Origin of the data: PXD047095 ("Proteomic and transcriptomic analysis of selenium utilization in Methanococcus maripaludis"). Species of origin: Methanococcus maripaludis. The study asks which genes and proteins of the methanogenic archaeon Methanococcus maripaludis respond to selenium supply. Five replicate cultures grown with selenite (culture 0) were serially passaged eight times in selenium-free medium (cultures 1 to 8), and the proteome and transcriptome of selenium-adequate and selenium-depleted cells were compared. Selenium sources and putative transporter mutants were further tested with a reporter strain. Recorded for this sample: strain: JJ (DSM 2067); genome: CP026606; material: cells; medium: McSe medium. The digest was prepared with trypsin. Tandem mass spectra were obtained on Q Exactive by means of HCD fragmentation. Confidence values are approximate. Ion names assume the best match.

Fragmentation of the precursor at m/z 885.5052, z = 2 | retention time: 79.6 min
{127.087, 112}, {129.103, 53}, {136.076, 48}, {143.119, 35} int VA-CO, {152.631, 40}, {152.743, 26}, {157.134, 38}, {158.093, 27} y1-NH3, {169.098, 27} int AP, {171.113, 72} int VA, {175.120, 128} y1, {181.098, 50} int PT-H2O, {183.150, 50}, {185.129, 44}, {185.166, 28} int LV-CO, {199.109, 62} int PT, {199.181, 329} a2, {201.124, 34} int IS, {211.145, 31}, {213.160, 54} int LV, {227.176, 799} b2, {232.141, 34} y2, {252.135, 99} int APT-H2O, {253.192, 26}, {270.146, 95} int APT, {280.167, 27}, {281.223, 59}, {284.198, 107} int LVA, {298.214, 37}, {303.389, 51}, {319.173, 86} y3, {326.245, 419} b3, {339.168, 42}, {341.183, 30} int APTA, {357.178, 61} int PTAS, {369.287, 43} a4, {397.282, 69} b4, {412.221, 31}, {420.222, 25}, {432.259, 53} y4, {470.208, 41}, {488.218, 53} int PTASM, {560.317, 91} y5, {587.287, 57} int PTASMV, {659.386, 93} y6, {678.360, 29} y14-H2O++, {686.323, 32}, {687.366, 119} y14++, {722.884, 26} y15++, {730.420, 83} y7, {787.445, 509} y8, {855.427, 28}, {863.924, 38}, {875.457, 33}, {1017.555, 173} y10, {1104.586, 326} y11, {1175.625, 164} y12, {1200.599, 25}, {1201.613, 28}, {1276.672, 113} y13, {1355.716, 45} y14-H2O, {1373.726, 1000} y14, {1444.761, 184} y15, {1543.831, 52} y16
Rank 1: LLVAPTASMVGAVQISGR - 99%
Formula: C77H136N22O23S; Monoisotopic mass: 1768.9869 Da; Share of listed intensity explained: 86%; Bonds covered: 15 of 17; From protein: Methenyltetrahydromethanopterin cyclohydrolase (mch, Q6LY02); Location: 168-185; Species: Methanococcus maripaludis; Neutral mass: 1768.996 Da